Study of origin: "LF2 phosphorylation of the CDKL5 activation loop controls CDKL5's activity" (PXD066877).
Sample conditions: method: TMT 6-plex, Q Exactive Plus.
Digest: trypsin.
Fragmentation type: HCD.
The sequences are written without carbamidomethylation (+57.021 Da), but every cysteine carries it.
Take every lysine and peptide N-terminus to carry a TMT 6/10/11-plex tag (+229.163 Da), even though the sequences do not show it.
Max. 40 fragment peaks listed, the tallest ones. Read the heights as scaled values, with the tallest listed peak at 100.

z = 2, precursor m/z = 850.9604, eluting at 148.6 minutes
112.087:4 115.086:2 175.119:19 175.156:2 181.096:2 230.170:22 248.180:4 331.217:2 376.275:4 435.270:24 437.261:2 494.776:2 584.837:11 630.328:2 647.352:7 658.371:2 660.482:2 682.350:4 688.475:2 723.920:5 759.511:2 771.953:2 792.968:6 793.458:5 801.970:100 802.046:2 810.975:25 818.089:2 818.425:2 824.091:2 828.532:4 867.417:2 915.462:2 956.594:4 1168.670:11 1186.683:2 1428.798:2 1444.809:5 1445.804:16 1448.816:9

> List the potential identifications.
1. TKAS[Phospho]QPDFLR (firm)

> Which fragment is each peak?
y1 175.119
y3 435.270
y5 647.352
b1 331.217
b2 688.475
b3 759.511
y5-NH3 630.328
y8-H3PO4 915.462
b4-H3PO4 828.532
b5-H3PO4 956.594
b7-H3PO4 1168.670
b7-H3PO4^2 584.837
b8-H3PO4^2 658.371
a2 660.482
precursor-H3PO4^2 801.970
imm(R-NH3) 112.087
tag ion 230.170

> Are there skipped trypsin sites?
1, C-terminal to K2.

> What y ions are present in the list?
y1, y3 and y5.

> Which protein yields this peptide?
Cilia- and flagella-associated protein 54 (CFAP54, A8J666), residues 1838 to 1847; the same sequence is also encoded elsewhere (other genes: 1).

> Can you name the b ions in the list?
b1, b2 and b3.